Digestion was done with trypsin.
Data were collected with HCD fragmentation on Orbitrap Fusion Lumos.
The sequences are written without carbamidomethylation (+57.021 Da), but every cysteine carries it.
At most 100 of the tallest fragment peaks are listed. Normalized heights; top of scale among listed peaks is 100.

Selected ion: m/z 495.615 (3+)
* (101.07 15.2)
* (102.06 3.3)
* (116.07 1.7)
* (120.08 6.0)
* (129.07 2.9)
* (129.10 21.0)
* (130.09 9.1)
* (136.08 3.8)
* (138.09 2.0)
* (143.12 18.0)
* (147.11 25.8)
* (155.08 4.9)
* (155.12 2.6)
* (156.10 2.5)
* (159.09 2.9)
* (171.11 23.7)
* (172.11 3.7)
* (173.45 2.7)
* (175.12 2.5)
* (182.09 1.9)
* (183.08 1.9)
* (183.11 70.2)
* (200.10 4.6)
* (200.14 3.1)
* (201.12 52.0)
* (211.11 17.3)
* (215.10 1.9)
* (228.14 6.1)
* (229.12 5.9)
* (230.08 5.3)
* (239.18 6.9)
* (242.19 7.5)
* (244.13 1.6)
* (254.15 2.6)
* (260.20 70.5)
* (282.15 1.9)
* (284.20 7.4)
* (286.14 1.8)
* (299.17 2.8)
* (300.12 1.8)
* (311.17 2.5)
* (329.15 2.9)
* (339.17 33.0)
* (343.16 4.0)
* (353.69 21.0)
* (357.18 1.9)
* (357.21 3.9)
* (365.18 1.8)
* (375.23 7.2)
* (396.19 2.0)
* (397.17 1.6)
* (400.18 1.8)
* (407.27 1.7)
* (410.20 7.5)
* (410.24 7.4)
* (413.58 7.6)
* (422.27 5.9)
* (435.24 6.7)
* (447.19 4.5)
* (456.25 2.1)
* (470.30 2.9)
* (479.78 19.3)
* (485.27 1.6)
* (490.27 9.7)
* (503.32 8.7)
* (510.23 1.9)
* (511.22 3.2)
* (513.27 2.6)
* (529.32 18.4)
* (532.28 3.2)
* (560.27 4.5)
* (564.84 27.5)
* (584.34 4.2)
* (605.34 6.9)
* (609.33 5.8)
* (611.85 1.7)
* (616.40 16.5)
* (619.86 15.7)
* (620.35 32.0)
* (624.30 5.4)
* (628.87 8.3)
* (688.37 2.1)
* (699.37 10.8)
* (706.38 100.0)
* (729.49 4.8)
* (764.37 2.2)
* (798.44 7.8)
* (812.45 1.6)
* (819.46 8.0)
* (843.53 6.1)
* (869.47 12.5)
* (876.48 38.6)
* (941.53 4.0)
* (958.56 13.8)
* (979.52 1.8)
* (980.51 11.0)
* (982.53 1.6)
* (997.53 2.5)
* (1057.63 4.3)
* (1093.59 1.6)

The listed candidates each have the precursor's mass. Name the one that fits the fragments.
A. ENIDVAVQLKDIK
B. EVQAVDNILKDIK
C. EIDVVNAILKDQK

The answer is B.

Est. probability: 99%
Interpreted peaks:
- Q immonium, 101.07
- a1, 102.06
- y1-H2O, 129.10
- y1-NH3, 130.09
- int(AV-CO), 143.12
- y1, 147.11
- int(AV), 171.11
- int(QA-CO), 172.11
- int(QA), 200.10
- int(VQ-CO), 200.14
- a2, 201.12
- b2-H2O, 211.11
- int(VD), 215.10
- int(VQ), 228.14
- b2, 229.12
- int(DN), 230.08
- y2-H2O, 242.19
- int(KD), 244.13
- y2, 260.20
- int(AVD), 286.14
- int(VQA), 299.17
- int(VDN), 329.15
- b3-H2O, 339.17
- int(DNI), 343.16
- b3, 357.18
- y3-H2O, 357.21
- y3, 375.23
- int(AVDN), 400.18
- b4-H2O, 410.20
- y7++, 422.27
- int(DNIL), 456.25
- int(ILKD), 470.30
- y8++, 479.78
- y4, 503.32
- y9++, 529.32
- y10++, 564.84
- y5, 616.40
- y11-H2O++, 619.86
- y11-NH3++, 620.35
- b6-H2O, 624.30
- y11++, 628.87
- y6, 729.49
- y7, 843.53
- y8-NH3, 941.53
- y8, 958.56
- y9, 1057.63
- b10-NH3, 1093.59